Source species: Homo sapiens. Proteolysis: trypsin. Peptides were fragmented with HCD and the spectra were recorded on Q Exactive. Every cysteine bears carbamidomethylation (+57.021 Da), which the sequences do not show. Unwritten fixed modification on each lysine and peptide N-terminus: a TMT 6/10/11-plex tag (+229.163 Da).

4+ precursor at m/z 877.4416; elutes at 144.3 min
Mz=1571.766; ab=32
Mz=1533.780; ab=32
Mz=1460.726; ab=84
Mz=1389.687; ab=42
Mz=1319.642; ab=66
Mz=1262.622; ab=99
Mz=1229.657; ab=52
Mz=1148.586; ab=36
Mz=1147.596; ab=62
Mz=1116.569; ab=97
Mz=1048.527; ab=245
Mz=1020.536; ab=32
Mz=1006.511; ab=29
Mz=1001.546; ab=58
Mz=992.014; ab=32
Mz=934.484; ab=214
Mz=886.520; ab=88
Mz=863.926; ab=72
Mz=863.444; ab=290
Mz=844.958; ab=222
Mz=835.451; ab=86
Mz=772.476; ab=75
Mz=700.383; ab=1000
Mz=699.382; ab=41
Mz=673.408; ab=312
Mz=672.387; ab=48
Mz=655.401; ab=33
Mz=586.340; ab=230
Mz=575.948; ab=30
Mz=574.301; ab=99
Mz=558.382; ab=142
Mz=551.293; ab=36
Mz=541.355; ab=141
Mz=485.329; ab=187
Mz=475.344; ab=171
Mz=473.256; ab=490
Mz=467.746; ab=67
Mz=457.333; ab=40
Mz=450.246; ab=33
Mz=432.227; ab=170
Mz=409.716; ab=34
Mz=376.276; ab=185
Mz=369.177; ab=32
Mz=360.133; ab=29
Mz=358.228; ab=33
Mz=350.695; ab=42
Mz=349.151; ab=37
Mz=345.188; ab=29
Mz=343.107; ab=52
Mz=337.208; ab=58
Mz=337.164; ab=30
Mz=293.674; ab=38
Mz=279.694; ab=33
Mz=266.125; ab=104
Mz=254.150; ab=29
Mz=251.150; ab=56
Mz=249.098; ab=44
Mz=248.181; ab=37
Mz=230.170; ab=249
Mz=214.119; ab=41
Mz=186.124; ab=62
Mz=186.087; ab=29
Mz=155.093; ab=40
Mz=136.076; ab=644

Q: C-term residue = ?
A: Lysine (K)

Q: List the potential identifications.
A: GADINYANVDGLTALHQACIDDNVDM(+15.99)VK, secure, 99%

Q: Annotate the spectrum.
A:
| m/z | ion |
|---|---|
| 136.076 | Y immonium |
| 186.087 | internal-AN |
| 186.124 | internal-NV-CO |
| 214.119 | internal-NV |
| 230.170 | cleaved tag |
| 251.150 | internal-LH |
| 266.125 | internal-HQ |
| 337.164 | internal-HQA |
| 349.151 | internal-NYA |
| 358.228 | b2 |
| 360.133 | internal-QAC |
| 376.276 | y1 |
| 450.246 | internal-ALHQ |
| 457.333 | y2-H2O |
| 473.256 | b3 |
| 475.344 | y2 |
| 558.382 | y3-CH4SO |
| 586.340 | b4 |
| 672.387 | a5 |
| 673.408 | y4-CH4SO |
| 700.383 | b5 |
| 772.476 | y5-CH4SO |
| 835.451 | a6 |
| 863.444 | b6 |
| 886.520 | y6-CH4SO |
| 934.484 | b7 |
| 992.014 | b17++ |
| 1001.546 | y7-CH4SO |
| 1020.536 | a8 |
| 1048.527 | b8 |
| 1116.569 | y8-CH4SO |
| 1147.596 | b9 |
| 1229.657 | y9-CH4SO |
| 1262.622 | b10 |
| 1319.642 | b11 |
| 1389.687 | y10-CH4SO |
| 1460.726 | y11-CH4SO |
| 1533.780 | b13 |

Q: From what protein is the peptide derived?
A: Protein phosphatase 1 regulatory subunit 12A (PPP1R12A, O14974), residues 63 to 90.

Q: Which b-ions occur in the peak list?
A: b2, b3, b4, b5, b6, b7, b8, b9, b10, b11, b13 and b17.

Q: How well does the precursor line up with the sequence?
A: Theoretical m/z = 877.4379, thus error = +4.3 ppm.